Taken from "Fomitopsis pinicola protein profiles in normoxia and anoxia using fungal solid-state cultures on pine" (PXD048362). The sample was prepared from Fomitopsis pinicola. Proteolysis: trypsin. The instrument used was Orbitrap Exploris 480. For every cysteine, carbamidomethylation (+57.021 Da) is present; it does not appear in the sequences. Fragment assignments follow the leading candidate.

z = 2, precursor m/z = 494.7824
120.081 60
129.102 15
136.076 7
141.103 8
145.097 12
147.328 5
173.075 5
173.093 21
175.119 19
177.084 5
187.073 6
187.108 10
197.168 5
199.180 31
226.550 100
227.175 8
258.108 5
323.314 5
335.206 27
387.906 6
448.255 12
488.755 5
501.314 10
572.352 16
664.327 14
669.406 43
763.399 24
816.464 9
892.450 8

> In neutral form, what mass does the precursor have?
First m/z − 1.00728, then × 2: 987.550 Da.

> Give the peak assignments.
175.119 (y1 +R) | 501.314 (y5) | 572.352 (y6 +A) | 669.406 (y7 +P) | 335.206 (y7 2+) | 173.093 (b2 +TA) | 145.097 (a2) | 120.081 (imm F)

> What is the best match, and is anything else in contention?
TAFPAGGVLR, probability 99%